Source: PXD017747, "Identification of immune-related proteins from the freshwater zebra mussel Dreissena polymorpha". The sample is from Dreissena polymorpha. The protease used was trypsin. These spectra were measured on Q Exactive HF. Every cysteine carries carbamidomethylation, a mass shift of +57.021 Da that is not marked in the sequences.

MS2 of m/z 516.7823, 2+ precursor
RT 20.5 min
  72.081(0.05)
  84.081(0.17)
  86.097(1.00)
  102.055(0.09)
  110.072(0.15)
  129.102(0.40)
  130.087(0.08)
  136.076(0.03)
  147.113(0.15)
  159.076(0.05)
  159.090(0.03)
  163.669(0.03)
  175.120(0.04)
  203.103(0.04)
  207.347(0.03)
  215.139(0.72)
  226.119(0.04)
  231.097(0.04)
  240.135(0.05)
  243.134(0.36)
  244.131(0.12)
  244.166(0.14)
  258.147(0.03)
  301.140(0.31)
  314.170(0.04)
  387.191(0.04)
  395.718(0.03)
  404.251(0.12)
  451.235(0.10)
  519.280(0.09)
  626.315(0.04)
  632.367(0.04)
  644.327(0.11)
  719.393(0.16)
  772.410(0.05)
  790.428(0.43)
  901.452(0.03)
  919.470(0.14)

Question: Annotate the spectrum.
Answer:
- Imm-K-NH3, 84.081
- Imm-L/I, 86.097
- Imm-E, 102.055
- y1-H2O, 129.102
- y1-NH3, 130.087
- y1, 147.113
- AS internal, 159.076
- a2, 215.139
- b2, 243.134
- DK internal, 244.131
- y2-H2O, 258.147
- b3, 314.170
- y7^2+, 395.718
- y3, 404.251
- y8-H2O^2+, 451.235
- y4, 519.280
- y5, 632.367
- y6, 719.393
- y7-H2O, 772.410
- y7, 790.428
- y8-H2O, 901.452
- y8, 919.470

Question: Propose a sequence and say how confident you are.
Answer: LEASLDKEK
Match confidence: 99%
Competing matches: none

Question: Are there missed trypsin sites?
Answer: n = 1; after K7.

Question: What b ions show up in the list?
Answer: b2 and b3.

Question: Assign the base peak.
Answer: The m/z 86.097 peak is Imm-L/I, meaning the immonium ion of leucine or isoleucine.